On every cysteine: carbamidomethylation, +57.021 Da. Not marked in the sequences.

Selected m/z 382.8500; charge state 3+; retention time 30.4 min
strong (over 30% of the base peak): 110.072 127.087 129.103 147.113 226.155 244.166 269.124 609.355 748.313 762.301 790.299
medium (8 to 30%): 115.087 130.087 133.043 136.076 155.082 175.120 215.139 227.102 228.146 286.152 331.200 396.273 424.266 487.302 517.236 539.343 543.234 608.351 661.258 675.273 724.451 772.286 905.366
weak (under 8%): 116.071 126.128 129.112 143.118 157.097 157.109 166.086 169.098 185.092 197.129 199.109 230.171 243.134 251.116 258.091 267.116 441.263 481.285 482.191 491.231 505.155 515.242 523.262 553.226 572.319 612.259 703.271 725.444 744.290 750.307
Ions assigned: 147.113 is y(1), 244.166 is y(2), 331.200 is y(3), 491.231 is y(4), 748.313 is y(6), 517.236 is y(8)++, 243.134 is b(2), 129.103 is y(1)-H2O, 130.087 is y(1)-NH3, 226.155 is y(2)-H2O, 157.097 is y(3)-H2O++, 215.139 is a(2), 505.155 is int PCCS, 543.234 is int ERPC, 133.043 is imm. C(cam)
Top candidate: IERPCCSPK
P(correct): 90%
Elemental formula: C46H79N15O15S2
Error: -3.5 ppm
Share of listed intensity explained: 39%
Bonds covered: 7 of 8
Protein: Microtubule cross-linking factor 2 (MTCL2, O94964)
Taxon: Homo sapiens
Stretches of unproven order: P4-C5

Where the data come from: Sample species: Homo sapiens. Sample conditions: strain: HEK293T; material: cells; method: Q Exactive, data-dependent MS/MS. Digested with trypsin. Method used for fragmentation: HCD.